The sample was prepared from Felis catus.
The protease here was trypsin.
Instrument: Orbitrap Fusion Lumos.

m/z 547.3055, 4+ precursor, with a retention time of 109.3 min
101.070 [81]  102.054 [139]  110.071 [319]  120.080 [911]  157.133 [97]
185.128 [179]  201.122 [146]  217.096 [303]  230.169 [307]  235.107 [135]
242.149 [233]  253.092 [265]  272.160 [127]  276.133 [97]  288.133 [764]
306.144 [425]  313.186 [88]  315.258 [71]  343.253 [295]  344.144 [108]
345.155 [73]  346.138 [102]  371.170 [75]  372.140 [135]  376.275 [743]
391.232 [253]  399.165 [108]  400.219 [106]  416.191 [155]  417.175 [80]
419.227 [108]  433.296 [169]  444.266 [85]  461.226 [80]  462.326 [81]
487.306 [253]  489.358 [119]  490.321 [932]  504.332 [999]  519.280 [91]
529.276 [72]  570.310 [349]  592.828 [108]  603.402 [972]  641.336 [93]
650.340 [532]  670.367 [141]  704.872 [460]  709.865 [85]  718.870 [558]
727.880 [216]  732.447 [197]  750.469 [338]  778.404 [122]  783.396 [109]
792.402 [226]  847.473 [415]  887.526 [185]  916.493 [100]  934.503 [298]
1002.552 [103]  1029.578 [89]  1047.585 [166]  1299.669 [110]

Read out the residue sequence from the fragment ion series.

The precursor, m/z 547.3055 with charge state 4+, has neutral mass 2185.193 Da.

Series: y; read from: C-terminus; start: water plus a proton (19.018):
y1 376.275: +357.257 = K(+229.16)
y2 504.332: +128.057 = Q
y4 750.469: +246.137 = a gap (could be F + V, in either order)
y5 887.526: +137.057 = H
y6 1002.552: +115.026 = D
Spacing between the final y ion and MH+: 1183.65 = an unread stretch

Series: b; read from: N-terminus; start: a proton (1.007):
b1 343.253: +342.246 = L/I with the terminal +229.16
b2 490.321: +147.068 = F
b3 603.402: +113.081 = L/I
b4 732.447: +129.045 = E
b5 847.473: +115.026 = D
b6 934.503: +87.030 = S
b7 1047.585: +113.082 = L/I
b9 1299.669: +252.084 = a gap (could be D + H, in either order)

b 1047.585 plus y 1002.552 differs from the neutral mass plus two protons by 137.07 = H

That gives [TMT6plex]-LFLEDSLHDH<246.137>QK[TMT6plex]; these steps do not settle the rest. Read L as L or I.

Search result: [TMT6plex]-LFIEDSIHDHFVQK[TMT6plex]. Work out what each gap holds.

- FV: calculated 246.137, observed 246.137
Its calculated mass is 2185.194 Da, and the precursor gives 2185.193.

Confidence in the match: near certain
Peak identities: {"101.070": "Imm-Q", "102.054": "Imm-E", "110.071": "Imm-H", "120.080": "Imm-F", "201.122": "internal SI", "230.169": "whole tag", "253.092": "internal HD", "315.258": "a1+", "343.253": "b1+", "376.275": "y1+", "444.266": "y5++", "462.326": "a2+", "487.306": "y2-NH3+", "490.321": "b2+", "504.332": "y2+", "570.310": "y7++", "592.828": "b8++", "603.402": "b3+", "641.336": "b9-H2O++", "650.340": "b9++", "670.367": "y9++", "709.865": "b10-H2O++", "718.870": "b10++", "727.880": "y10++", "732.447": "b4+", "750.469": "y4+", "783.396": "b11-H2O++", "792.402": "b11++", "847.473": "b5+", "887.526": "y5+", "916.493": "b6-H2O+", "934.503": "b6+", "1002.552": "y6+", "1029.578": "b7-H2O+", "1047.585": "b7+", "1299.669": "b9+"}